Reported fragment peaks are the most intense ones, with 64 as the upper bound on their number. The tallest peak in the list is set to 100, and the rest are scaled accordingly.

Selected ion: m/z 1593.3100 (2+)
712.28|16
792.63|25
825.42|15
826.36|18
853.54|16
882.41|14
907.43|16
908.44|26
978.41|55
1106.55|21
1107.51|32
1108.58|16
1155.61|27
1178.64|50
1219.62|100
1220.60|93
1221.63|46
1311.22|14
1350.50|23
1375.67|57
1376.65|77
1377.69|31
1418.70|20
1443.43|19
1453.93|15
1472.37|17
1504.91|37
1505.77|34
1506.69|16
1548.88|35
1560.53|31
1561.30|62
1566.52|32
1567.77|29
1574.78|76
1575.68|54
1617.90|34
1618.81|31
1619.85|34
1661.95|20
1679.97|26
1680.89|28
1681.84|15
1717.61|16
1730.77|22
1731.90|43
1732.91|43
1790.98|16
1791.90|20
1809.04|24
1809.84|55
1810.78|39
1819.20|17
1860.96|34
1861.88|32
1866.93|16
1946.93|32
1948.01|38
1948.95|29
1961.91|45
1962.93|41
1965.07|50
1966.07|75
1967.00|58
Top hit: ELGSVDEILGPLTEILEGVLQ(+0.98)ADQQLM(+15.99)EK selected as M+1 (prob. 0.85); else something else (prob. 0.15)
Modified residues: deamidation on Q21 and oxidation on M27 | Molecular formula: C138H230N32O51S | Bonds covered: 12 of 28
Peaks accounted for: 907.43: y7, 978.41: y8, 1107.51: y9, 1220.60: y10, 1376.65: y12, 1505.77: y13, 1618.81: y14, 1731.90: y15, 1860.96: y16, 1961.91: y17, 1350.50: y24²⁺, 1443.43: y26²⁺, 1679.97: b16, 1809.04: b17, 1965.07: b19, 712.28: b7-H2O, 825.42: b8-H2O, 826.36: b8-NH3, 1548.88: b15-H2O, 1661.95: b16-H2O, 1790.98: b17-H2O, 1108.58: y9 isotope, 1221.63: y10 isotope, 1377.69: y12 isotope, 1506.69: y13 isotope, 1619.85: y14 isotope, 1680.89: b16 isotope, 1732.91: y15 isotope, 1861.88: y16 isotope, 1962.93: y17 isotope, 1966.07: b19 isotope

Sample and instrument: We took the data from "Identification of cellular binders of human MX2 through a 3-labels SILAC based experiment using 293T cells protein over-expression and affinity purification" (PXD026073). Sample: Homo sapiens. Cleaved with trypsin. Acquisition was done on LTQ Orbitrap Velos. Low-resolution MS/MS; allow 0.5 m/z on fragment masses.